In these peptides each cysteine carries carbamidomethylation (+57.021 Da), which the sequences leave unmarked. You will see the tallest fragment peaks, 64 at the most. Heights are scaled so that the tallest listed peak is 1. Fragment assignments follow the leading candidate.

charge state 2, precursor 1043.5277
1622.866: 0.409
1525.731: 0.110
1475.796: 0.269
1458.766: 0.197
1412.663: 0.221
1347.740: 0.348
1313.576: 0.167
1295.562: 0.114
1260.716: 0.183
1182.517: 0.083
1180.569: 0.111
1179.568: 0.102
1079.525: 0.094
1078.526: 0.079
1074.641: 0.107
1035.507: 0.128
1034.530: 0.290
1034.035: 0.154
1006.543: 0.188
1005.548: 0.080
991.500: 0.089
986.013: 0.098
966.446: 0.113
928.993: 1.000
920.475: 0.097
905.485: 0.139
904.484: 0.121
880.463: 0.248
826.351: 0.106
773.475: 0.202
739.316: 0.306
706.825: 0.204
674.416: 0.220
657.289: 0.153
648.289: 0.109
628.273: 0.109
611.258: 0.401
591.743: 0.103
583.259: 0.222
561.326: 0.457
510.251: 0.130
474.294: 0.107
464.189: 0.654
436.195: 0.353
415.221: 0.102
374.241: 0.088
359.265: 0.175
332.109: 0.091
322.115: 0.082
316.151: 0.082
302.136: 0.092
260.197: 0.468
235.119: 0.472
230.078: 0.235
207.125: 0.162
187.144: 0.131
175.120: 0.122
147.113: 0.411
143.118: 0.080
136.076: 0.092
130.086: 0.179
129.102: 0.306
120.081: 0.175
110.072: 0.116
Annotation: 110.072 imm H, 120.081 imm F, 129.102 y_1-H2O, 130.086 y_1-NH3, 147.113 y_1, 207.125 internal PH-CO, 230.078 b_2, 235.119 internal PH, 260.197 y_2, 302.136 internal SDV, 316.151 internal ISD, 359.265 y_3, 415.221 internal VISD, 436.195 a_4, 464.189 b_4, 474.294 y_4, 561.326 y_5, 583.259 a_5, 591.743 b_11-H2O++, 611.258 b_5, 648.289 b_12-H2O++, 657.289 b_12++, 674.416 y_6, 706.825 b_13++, 739.316 b_6, 773.475 y_7, 826.351 b_7, 880.463 y_16++, 920.475 y_17-NH3++, 928.993 y_17++, 986.013 y_18++, 1034.530 p-H2O++, 1074.641 y_10, 1260.716 y_12, 1295.562 b_12-H2O, 1313.576 b_12, 1347.740 y_13, 1458.766 y_14-NH3, 1475.796 y_14, 1525.731 b_14, 1622.866 y_15
Possible sequences:
#1 DNPHFQSGETSIVISDVLK (prob. 0.99)
Mods: none
Elemental formula: C91H144N24O32
Calculated monoisotopic mass: 2085.0378 Da
Precursor mass error: +1.4 ppm
Intensity explained: 80%
Bond coverage: 15 of 18
Precursor neutral mass: 2085.041 Da
Order not shown by the fragments: G8-E9, T10-I12

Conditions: Species listed for the study: Homo sapiens and Mus musculus. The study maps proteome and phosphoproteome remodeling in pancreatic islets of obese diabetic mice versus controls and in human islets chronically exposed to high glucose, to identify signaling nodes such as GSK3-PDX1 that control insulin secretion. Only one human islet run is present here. The proteins had been digested by trypsin. Acquired on Q Exactive with HCD.